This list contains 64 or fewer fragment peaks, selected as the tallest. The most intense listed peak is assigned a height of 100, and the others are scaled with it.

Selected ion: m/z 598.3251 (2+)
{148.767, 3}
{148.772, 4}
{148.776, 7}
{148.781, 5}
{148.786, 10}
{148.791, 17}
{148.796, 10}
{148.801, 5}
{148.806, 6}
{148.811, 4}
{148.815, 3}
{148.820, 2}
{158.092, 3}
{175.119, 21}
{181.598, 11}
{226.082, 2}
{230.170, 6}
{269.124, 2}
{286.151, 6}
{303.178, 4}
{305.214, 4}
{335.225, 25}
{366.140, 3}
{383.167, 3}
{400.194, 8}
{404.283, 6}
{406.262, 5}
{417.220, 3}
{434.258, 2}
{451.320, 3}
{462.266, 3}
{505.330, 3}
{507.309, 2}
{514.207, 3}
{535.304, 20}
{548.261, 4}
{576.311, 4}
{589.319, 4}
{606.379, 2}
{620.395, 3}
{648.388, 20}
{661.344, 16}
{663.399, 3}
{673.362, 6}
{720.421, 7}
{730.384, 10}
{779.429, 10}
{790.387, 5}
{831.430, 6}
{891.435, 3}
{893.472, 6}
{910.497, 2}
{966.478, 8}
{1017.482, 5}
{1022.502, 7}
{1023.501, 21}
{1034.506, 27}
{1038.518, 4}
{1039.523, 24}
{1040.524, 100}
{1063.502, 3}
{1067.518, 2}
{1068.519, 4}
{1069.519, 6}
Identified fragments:
175.119  y1
648.388  b3
535.304  b2
661.344  y5
779.429  b4
400.194  y3-17
893.472  b5
286.151  y2-17
790.387  y6
406.262  b1
305.214  cleaved tag
303.178  y2
548.261  y4
589.319  precursor-18^2+
417.220  y3
158.092  y1-17
620.395  a3
507.309  a2
Peptide candidates:
1. (tmtpro)-TEIMNQR [secure]
PTMs: a TMTpro tag on the N-terminus
Elemental formula: C43[13C]7H87N13[15N]2O16S
Precursor mass error: +0.4 ppm
Bond coverage: 6 of 6
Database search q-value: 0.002
From protein: Hydroxymethylglutaryl-CoA synthase, mitochondrial (Hmgcs2, P54869)
Position in protein: 461-467
Observed mass: 1194.636 Da
Termini: one end was not made by the enzyme

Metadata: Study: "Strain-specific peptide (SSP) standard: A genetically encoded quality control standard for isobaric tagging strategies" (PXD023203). The sample material stems from Mus musculus. The sample: material: liver; mixed channels: liver from 8 mouse strains (129S1/SvImJ, A/J, C57BL/6J, CAST/EiJ, NOD/ShiLtJ, NZO/HlLtJ, PWK/PhJ, WSB/EiJ). Proteins were cut into peptides with trypsin. Instrument used: Orbitrap Eclipse. Fragmentation used: HCD.